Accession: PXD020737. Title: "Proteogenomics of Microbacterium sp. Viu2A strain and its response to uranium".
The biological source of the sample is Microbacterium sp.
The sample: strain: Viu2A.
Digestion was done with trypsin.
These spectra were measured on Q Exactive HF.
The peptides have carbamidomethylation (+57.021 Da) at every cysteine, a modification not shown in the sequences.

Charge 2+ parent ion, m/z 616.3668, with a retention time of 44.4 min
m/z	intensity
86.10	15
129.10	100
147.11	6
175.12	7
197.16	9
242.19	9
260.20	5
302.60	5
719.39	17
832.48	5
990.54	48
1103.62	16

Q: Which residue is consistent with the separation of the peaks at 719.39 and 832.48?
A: The gap equals 113.09 and corresponds to leucine or isoleucine (L/I), which has a residue mass of 113.08.

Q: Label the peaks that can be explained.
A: 147.11 (y1+); 260.20 (y2+); 719.39 (y7+); 832.48 (y8+); 990.54 (y10+); 1103.62 (y11+); 242.19 (b2+); 129.10 (y1-H2O+); 86.10 (immonium L/I)

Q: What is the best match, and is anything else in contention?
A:
1. KLSAIAESATLK: secure